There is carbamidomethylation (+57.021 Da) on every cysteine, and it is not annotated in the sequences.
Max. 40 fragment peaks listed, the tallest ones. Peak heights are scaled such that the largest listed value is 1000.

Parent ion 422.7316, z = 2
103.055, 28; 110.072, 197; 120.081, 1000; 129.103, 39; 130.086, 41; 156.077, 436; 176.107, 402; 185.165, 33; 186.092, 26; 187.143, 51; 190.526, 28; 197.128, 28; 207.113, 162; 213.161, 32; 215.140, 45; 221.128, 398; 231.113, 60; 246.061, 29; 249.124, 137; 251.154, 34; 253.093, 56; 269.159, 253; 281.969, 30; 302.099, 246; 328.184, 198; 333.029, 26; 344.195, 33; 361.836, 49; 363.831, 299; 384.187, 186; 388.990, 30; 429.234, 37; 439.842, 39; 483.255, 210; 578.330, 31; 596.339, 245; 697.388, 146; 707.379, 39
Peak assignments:
156.077,y(1) +H
269.159,y(2) +L
384.187,y(3) +D
483.255,y(4) +V
596.339,y(5) +L
697.388,y(6) +T
249.124,b(2) +FT
578.330,y(5)-H2O
231.113,b(2)-H2O
344.195,b(3)-H2O
221.128,a(2)
185.165,LV-CO internal
187.143,TL-CO internal
197.128,TL-H2O internal
213.161,LV internal
215.140,TL internal
328.184,LVD internal
429.234,TLVD internal
110.072,H immonium
120.081,F immonium
Leading candidate: FTLVDLH
Probability: 0.99
Calculated mass: 843.4491 Da | Error: -0.5 ppm | Matched intensity: 70% | Backbone bonds with an ion: 6 of 6 | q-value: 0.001 | Observed mass: 843.449 Da | Termini: one end was not made by the enzyme

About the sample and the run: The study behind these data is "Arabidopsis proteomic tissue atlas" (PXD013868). The material is from Arabidopsis thaliana. Sample details: strain: Columbia-0; genotype: wild type. Digested with trypsin. The measurements used Q Exactive HF as the mass spectrometer and HCD for fragmentation.